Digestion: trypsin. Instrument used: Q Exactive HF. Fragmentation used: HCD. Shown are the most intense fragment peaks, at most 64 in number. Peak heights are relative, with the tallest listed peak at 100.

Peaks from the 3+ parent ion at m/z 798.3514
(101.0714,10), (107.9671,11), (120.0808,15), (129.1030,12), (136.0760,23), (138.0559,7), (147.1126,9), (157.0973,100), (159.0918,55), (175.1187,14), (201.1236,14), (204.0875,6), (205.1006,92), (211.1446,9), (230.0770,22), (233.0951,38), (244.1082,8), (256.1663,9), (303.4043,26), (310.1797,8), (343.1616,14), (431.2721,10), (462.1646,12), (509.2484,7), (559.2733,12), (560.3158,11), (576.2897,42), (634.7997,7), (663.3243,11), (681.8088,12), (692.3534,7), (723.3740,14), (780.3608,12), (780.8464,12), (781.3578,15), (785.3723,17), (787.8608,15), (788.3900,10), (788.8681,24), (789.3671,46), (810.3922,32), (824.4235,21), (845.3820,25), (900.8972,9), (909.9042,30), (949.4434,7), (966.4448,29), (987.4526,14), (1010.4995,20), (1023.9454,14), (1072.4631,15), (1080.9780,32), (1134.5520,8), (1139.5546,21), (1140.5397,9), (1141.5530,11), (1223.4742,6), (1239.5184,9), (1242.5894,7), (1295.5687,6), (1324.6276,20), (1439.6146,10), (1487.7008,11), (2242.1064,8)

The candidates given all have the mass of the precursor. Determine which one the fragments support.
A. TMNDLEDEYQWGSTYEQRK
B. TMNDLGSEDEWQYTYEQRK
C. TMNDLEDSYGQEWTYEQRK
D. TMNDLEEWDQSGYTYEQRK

C; TMNDLEDSYGQEWTYEQRK. Matched b and y ions per candidate: 13 for A, 11 for B, 17 for C and 13 for D.

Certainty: firm, 99%
Fragment annotation:
| m/z | ion |
|---|---|
| 101.07 | imm. Q |
| 129.10 | y1-H2O |
| 136.08 | imm. Y |
| 147.11 | y1 |
| 159.09 | imm. W |
| 205.10 | a2 |
| 230.08 | internal ND |
| 233.10 | b2 |
| 343.16 | internal NDL |
| 431.27 | y3 |
| 462.16 | b4 |
| 560.32 | y4 |
| 723.37 | y5 |
| 787.86 | y12++ |
| 824.42 | y6 |
| 845.38 | y13++ |
| 900.90 | y14-H2O++ |
| 909.90 | y14++ |
| 966.44 | y15++ |
| 1010.50 | y7 |
| 1023.95 | y16++ |
| 1072.46 | y17-NH3++ |
| 1080.98 | y17++ |
| 1139.55 | y8 |
| 1324.63 | y10 |
| 1487.70 | y11 |